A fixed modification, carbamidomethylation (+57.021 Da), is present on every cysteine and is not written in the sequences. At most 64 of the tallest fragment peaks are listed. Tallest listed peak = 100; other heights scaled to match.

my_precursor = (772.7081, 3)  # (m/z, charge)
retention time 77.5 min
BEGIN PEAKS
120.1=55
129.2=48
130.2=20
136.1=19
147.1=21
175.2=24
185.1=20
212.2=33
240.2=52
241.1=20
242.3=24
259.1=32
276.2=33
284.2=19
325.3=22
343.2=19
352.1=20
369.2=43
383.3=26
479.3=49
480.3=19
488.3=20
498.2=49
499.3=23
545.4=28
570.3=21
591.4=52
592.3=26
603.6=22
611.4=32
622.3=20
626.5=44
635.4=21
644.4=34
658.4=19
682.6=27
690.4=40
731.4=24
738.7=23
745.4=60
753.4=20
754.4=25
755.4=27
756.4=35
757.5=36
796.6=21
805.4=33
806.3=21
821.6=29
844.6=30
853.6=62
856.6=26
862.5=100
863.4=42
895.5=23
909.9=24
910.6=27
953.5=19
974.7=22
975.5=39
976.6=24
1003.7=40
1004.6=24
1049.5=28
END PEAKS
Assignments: 175.2 is y1 +R; 591.4 is y5; 690.4 is y6 +V; 805.4 is y7 +D; 862.5 is y8 +G; 975.5 is y9 +L; 488.3 is y9(2+); 682.6 is y12(2+) +LM[+15.9949]K; 796.6 is y14(2+) +DL; 853.6 is y15(2+) +N; 909.9 is y16(2+) +I; 974.7 is y17(2+) +E; 240.2 is b2 +[-17.0265]-QQ; 369.2 is b3 +E; 498.2 is b4 +E; 611.4 is b5 +I; 953.5 is b8 +NDL; 756.4 is b13(2+); 1049.5 is b9-NH3; 212.2 is a2; 592.3 is y5 M+1; 806.3 is y7 M+1; 976.6 is y9 M+1
Assignment: [-17.0265]-QQEEINDLLM[+15.9949]KLGDVSNTNR
Probability correct: 99%
Other candidates: none close
Molecular formula: C95H158N28O37S
Bonds covered: 12 of 19
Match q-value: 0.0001
Neutral mass: 2315.102 Da
Stretches of unproven order: Q1-Q2, D7-L8, L9-K11, S16-N19

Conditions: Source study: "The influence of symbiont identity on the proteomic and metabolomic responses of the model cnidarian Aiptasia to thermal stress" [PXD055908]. Source species: Exaiptasia diaphana. Conditions of this sample: material: host tissue fraction (symbionts removed). Proteins were cut into peptides with trypsin. Spectra from Orbitrap Fusion Lumos, fragmentation method HCD. Expect fragment mass errors of up to 0.5 m/z.